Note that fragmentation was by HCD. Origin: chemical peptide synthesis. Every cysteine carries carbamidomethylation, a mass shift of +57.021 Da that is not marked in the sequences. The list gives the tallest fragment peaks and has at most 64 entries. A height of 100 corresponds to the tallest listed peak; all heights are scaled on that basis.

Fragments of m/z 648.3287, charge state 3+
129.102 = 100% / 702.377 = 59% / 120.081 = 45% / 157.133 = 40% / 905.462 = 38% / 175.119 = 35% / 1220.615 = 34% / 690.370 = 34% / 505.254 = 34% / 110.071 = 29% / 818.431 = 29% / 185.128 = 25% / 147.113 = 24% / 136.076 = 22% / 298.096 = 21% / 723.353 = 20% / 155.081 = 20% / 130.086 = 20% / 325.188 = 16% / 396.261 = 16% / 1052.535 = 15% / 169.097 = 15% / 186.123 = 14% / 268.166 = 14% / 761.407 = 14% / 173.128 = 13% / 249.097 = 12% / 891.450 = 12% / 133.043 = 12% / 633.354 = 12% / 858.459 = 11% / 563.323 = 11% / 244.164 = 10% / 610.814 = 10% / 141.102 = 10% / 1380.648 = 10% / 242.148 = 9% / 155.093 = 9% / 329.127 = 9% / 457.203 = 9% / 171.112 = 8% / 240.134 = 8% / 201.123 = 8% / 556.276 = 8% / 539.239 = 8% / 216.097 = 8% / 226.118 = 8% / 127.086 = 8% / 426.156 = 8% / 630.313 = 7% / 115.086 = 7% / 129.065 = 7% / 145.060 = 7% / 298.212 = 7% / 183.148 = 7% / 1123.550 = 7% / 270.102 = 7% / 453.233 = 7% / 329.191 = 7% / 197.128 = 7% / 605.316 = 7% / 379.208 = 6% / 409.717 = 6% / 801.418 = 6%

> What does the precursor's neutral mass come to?
A neutral mass of 1941.964 Da follows from (m/z − 1.00728) × 3.

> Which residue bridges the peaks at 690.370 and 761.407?
Spacing 71.037 -> alanine (A), residue mass 71.037.

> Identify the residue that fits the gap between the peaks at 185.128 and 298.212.
The distance between the peaks is 113.084, which fits the residue mass of leucine or isoleucine (L/I), 113.084.

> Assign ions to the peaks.
110.071 immonium H
120.081 immonium F
129.065 internal GA
133.043 immonium C(cam)
141.102 internal PA-28
145.060 internal SG
157.133 a2
169.097 internal PA
175.119 y1
185.128 b2
186.123 internal GK
216.097 internal SGA
242.148 internal LQ
270.102 internal HC-28
298.096 internal HC
298.212 b3
329.127 internal CPA
379.208 internal LQH
409.717 y8^2
426.156 internal QHC
453.233 y9^2
505.254 y4
539.239 internal LQHC
563.323 b5
610.814 y12^2
633.354 y5
690.370 y6
723.353 b6
761.407 y7
818.431 y8
891.450 b8
905.462 y9
1052.535 y10
1220.615 y12
1380.648 y13

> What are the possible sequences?
ALLQHCPAFSGAGKGCLR, 99%

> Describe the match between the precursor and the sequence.
The m/z should be 648.3295 in theory, so the error is -1.2 ppm.

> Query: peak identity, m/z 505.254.
The ion at m/z 505.254 is y4, corresponding to the last 4 residues (GCLR), charge 1+.

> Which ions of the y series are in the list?
y1, y4, y5, y6, y7, y8, y9, y10, y12 and y13.

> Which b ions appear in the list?
b2, b3, b5, b6 and b8.